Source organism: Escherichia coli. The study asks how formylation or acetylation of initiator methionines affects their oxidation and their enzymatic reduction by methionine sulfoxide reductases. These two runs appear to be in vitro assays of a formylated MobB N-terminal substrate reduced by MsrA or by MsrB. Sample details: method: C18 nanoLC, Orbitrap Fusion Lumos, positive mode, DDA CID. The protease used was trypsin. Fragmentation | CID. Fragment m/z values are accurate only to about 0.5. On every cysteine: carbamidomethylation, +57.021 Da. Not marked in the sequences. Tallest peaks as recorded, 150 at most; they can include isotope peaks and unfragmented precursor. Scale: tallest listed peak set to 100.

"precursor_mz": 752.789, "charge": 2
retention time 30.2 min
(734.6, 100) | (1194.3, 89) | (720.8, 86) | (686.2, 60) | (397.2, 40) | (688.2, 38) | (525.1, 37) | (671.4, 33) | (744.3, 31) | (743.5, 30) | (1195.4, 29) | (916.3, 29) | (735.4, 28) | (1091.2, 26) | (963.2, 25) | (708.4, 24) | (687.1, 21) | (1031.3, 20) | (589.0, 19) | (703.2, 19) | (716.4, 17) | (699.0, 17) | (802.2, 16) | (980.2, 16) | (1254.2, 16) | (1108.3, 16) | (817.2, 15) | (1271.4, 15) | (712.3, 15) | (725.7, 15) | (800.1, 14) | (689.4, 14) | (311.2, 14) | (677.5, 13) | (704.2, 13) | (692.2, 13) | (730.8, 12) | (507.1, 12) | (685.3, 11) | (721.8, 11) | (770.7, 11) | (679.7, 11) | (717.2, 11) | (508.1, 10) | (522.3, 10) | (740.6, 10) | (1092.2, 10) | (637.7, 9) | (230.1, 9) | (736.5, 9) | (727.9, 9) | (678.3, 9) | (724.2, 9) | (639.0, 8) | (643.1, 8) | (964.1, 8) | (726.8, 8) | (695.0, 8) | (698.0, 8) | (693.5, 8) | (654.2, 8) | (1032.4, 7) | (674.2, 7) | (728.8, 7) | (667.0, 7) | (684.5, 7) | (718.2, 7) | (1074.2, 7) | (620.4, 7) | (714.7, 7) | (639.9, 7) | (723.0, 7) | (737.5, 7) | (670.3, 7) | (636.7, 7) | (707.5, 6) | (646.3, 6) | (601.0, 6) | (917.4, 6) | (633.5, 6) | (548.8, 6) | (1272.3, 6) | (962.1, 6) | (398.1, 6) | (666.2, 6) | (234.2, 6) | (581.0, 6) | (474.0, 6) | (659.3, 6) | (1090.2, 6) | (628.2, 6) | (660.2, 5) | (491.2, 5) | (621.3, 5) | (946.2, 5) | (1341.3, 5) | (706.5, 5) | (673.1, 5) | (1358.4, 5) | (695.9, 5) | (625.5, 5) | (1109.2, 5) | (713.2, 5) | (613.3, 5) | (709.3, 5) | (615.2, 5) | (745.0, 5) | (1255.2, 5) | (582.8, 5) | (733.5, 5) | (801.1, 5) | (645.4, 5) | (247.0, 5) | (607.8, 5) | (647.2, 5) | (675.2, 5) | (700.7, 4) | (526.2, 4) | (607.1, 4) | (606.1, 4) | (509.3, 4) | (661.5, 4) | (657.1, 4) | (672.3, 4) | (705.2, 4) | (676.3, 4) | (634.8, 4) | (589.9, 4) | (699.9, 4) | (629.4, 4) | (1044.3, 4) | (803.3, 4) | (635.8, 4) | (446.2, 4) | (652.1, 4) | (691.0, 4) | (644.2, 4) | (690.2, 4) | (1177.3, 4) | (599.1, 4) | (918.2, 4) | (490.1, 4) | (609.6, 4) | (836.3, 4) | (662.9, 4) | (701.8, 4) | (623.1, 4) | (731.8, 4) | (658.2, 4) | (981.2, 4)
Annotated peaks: {"234.2": "y2", "397.2": "y3", "398.1": "y3 13C", "474.0": "b3", "507.1": "y4-H2O or y8-H2O²⁺", "525.1": "y4", "526.2": "y4 13C", "589.0": "b4", "589.9": "b4 13C", "671.4": "y10²⁺", "688.2": "y5", "689.4": "y5 13C", "703.2": "b5", "743.5": "precursor-H2O²⁺", "800.1": "b6-NH3", "801.1": "b6-NH3 13C", "802.2": "y6", "803.3": "y6 13C", "817.2": "b6", "916.3": "y7", "917.4": "y7 13C", "962.1": "b7-H2O", "963.2": "b7-NH3", "964.1": "b7-NH3 13C", "980.2": "b7", "981.2": "b7 13C", "1031.3": "y8", "1032.4": "y8 13C", "1090.2": "b8-H2O", "1091.2": "b8-NH3", "1092.2": "b8-NH3 13C", "1108.3": "b8", "1109.2": "b8 13C", "1194.3": "y9", "1195.4": "y9 13C", "1254.2": "b9-NH3", "1255.2": "b9-NH3 13C", "1271.4": "b9", "1272.3": "b9 13C", "1358.4": "b10"}
Top candidate: YM[+15.9949]M[+31.9898]DNNYQYSK
Confidence: 90%
Mods: oxidation on M2 and dioxidation on M3
Formula: C63H89N15O24S2
Calculated mass: 1503.5646 Da
Intensity explained: 39%
Backbone bonds with an ion: 10 of 10
Protein match: ADP-L-glycero-D-manno-heptose-6-epimerase (hldD, P67911)
Location: 88-98
Species: Escherichia coli
Neutral mass: 1503.563 Da
Order taken from the database: none